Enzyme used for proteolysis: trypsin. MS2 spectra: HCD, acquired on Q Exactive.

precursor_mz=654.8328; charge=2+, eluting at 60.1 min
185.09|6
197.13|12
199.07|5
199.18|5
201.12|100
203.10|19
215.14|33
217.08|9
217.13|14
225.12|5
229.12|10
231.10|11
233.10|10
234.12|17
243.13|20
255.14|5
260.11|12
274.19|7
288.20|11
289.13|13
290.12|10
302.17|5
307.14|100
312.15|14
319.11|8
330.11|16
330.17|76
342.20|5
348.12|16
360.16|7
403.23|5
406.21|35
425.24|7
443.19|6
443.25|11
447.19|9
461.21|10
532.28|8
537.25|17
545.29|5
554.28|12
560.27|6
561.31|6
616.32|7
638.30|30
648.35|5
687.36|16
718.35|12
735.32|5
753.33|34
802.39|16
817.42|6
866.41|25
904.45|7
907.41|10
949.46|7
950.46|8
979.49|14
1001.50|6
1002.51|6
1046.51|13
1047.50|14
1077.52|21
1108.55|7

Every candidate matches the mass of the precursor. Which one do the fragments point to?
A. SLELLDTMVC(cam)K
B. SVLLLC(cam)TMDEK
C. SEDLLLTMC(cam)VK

(A)
How many b and y ions match? 12 for A, 0 for B and 4 for C.

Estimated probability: 0.99
Explained peaks:
| m/z | ion |
|---|---|
| 199.07 | DT-18 internal |
| 201.12 | b(2) |
| 215.14 | LE-28 internal |
| 217.08 | DT internal |
| 225.12 | LE-18 internal |
| 229.12 | LD internal |
| 233.10 | TM internal |
| 243.13 | LE internal |
| 260.11 | VC(cam) internal |
| 289.13 | y(2)-18 |
| 290.12 | y(2)-17 |
| 302.17 | a(3) |
| 307.14 | y(2) |
| 312.15 | b(3)-18 |
| 330.11 | DTM-18 internal |
| 330.17 | b(3) |
| 342.20 | LLD internal |
| 348.12 | DTM internal |
| 406.21 | y(3) |
| 425.24 | b(4)-18 |
| 443.25 | b(4) |
| 447.19 | DTMV internal |
| 461.21 | LDTM internal |
| 537.25 | y(4) |
| 638.30 | y(5) |
| 735.32 | y(6)-18 |
| 753.33 | y(6) |
| 866.41 | y(7) |
| 979.49 | y(8) |
| 1002.51 | b(9) |
| 1108.55 | y(9) |
Apparently also in the isolation window: KGPAFFPGGTPSVWEEVR (3+), giving y(2) 274.19, y(3) 403.23, b(6) 648.35, y(5) 718.35, y(6) 817.42, y(7) 904.45, y(8) 1001.50